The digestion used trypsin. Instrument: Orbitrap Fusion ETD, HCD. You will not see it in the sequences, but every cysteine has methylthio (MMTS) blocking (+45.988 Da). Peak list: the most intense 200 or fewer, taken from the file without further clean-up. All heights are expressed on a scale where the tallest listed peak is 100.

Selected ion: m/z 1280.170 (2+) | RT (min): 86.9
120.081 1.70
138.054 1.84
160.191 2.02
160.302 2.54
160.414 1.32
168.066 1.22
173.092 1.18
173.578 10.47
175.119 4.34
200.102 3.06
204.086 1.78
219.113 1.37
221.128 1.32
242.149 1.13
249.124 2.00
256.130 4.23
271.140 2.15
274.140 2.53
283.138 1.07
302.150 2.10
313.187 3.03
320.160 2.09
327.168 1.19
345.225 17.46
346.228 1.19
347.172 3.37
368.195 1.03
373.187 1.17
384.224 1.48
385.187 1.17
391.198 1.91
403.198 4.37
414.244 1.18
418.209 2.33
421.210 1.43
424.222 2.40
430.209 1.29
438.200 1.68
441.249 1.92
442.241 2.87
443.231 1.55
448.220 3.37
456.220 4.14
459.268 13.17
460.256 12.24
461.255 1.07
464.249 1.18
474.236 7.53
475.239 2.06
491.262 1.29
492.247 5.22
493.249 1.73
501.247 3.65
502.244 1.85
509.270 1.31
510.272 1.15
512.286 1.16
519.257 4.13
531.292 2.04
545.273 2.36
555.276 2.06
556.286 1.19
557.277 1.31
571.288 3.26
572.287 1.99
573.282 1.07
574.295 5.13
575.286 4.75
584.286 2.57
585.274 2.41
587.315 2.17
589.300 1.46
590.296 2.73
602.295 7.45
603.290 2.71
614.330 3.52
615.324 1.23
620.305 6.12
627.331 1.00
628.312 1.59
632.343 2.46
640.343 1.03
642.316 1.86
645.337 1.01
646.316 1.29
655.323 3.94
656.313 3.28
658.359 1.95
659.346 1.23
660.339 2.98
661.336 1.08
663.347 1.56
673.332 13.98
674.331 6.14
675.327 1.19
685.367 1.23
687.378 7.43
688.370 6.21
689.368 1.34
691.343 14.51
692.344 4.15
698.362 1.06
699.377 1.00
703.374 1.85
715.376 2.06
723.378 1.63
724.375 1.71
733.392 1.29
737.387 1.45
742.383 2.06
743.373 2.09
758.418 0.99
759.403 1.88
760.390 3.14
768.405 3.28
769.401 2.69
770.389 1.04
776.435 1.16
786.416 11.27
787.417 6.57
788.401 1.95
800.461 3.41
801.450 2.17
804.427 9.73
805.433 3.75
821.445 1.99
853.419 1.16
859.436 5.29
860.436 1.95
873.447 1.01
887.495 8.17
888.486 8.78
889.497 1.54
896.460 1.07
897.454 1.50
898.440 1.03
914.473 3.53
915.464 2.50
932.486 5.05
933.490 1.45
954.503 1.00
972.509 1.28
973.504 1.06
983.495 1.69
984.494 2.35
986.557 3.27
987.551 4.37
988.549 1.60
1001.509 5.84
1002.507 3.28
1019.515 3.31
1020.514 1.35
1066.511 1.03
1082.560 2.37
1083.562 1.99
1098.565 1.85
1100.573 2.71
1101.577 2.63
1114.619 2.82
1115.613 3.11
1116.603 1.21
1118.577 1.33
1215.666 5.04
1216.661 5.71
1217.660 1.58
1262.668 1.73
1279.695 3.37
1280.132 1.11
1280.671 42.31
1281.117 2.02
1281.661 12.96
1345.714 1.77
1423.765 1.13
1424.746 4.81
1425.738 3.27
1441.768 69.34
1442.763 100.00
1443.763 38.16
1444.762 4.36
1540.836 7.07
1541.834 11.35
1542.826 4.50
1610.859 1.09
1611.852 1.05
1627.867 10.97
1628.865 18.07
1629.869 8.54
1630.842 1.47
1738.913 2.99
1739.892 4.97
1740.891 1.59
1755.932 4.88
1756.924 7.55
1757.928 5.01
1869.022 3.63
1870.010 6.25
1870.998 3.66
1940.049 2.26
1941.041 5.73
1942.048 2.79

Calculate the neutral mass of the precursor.
Applying (m/z − 1.00728) × 2 yields 2558.325 Da.

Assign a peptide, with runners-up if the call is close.
TATFAQALQSVPETQVSILDNGLR, near certain

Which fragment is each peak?
120.081 F immonium
173.092 b2
175.119 y1
200.102 int. AQ
219.113 int. FA
221.128 int. TF-CO
242.149 int. LQ
249.124 int. TF
256.130 b3-H2O
271.140 int. AQA
274.140 b3
302.150 int. ATF-H2O
313.187 int. QAL
320.160 int. ATF
345.225 y3
346.228 y3 iso1
347.172 int. FAQ
384.224 int. AQAL
391.198 int. ATFA
403.198 b4-H2O
418.209 int. FAQA
421.210 b4
441.249 int. QALQ
442.241 y4-NH3
448.220 int. TFAQ
459.268 y4
464.249 a5
474.236 b5-H2O
475.239 b5-H2O iso1
492.247 b5
493.249 b5 iso1
555.276 int. PETQV
574.295 y5
602.295 b6-H2O
620.305 b6
663.347 a7
673.332 b7-H2O
674.331 b7-H2O iso1
687.378 y6
691.343 b7
692.344 b7 iso1
776.435 a8
786.416 b8-H2O
787.417 b8-H2O iso1
800.461 y7
804.427 b8
805.433 b8 iso1
887.495 y8
914.473 b9-H2O
915.464 b9-NH3
932.486 b9
933.490 b9 iso1
986.557 y9
1001.509 b10-H2O
1002.507 b10-H2O iso1
1019.515 b10
1020.514 b10 iso1
1100.573 b11-H2O
1101.577 b11-H2O iso1
1114.619 y10
1115.613 y10 iso1
1118.577 b11
1215.666 y11
1216.661 y11 iso1
1217.660 y11 iso2
1423.765 y13-H2O
1424.746 y13-NH3
1425.738 y13-NH3 iso1
1441.768 y13
1442.763 y13 iso1
1443.763 y13 iso2
1444.762 y13 iso3
1540.836 y14
1541.834 y14 iso1
1542.826 y14 iso2
1627.867 y15
1628.865 y15 iso1
1629.869 y15 iso2
1738.913 y16-NH3
1755.932 y16
1756.924 y16 iso1
1757.928 y16 iso2
1869.022 y17
1870.010 y17 iso1
1870.998 y17 iso2
1940.049 y18

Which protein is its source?
Cytochrome b-c1 complex subunit 1, mitochondrial (Uqcrc1, Q9CZ13), residues 35 to 58.

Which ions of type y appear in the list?
y1, y3, y4, y5, y6, y7, y8, y9, y10, y11, y13, y14, y15, y16, y17 and y18.